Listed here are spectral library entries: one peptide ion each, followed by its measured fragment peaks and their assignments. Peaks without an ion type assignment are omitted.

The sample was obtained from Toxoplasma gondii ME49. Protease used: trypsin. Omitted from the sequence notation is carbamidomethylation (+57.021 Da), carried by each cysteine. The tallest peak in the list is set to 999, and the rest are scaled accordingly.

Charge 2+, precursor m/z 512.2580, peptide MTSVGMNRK
147.113 [166] y1
215.086 [81] b2-H2O
233.097 [999] b2
417.251 [51] y3
503.742 [45] p-NH3++
874.468 [56] y8-H2O
892.477 [491] y8
Confidence: probable

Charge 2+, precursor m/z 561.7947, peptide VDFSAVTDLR
175.119 [260] y1
362.171 [127] b3
421.174 [127] internal DFSA
449.203 [114] b4
504.277 [368] y4
603.344 [660] y5
619.304 [119] b6
674.380 [802] y6
761.415 [999] y7
908.485 [838] y8
1023.510 [371] y9
Confidence: secure

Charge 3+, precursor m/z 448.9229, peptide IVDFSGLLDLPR
175.119 [75] y1
185.165 [40] a2
229.118 [39] internal LD
235.108 [88] internal FS
240.134 [23] internal SGL-H2O
255.145 [90] y2-NH3
258.145 [49] internal SGL
272.171 [103] y2
307.187 [43] y5++
328.186 [65] b3
350.134 [50] internal DFS
371.228 [35] internal SGLL
385.256 [323] y3
405.213 [36] internal FSGL
407.156 [45] internal DFSG
483.257 [30] y4-NH3
500.282 [999] y4
591.312 [33] a6
601.298 [30] b6-H2O
613.367 [402] y5
619.309 [170] b6
704.396 [58] a7
714.380 [61] b7-H2O
732.393 [178] b7
783.479 [90] y7
870.502 [79] y8
960.507 [30] b9
Confidence: secure

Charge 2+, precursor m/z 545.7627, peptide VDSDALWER
187.105 [403] a2
215.103 [445] b2
304.162 [312] y2
490.236 [546] y3
536.761 [343] p-H2O++
603.321 [312] y4
674.356 [510] y5
789.399 [197] y6
876.421 [999] y7
973.442 [156] y8-H2O
991.449 [587] y8
Confidence: secure